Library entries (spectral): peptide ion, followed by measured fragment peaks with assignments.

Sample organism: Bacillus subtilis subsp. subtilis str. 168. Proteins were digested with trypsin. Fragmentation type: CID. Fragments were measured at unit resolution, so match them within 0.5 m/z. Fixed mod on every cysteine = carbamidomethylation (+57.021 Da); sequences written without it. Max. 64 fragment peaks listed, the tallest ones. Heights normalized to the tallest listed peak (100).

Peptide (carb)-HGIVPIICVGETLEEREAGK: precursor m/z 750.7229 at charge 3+
306.13 7
308.20 2
334.08 6
351.18 3 b3
405.19 3
407.32 1
433.21 7
450.25 4 b4
516.63 2
560.41 1
609.81 1
689.53 2
708.50 2
729.11 1
730.35 3
733.66 2
734.49 1
736.69 100
737.59 1
739.28 4
740.01 3
796.21 3 y14++
809.20 3
810.37 2
818.49 1
852.82 2
858.37 3
859.10 2
893.11 1
901.22 80 y16++
902.05 16
923.28 5
950.76 32 y17++
951.61 6
979.83 1
989.80 1
1003.46 1
1004.67 1
1007.41 8 y18++
1015.38 1
1024.80 4
1032.96 9 b9 or y9
1033.81 7
1035.86 33 y19++
1036.61 8
1218.75 1
Estimated probability: 85%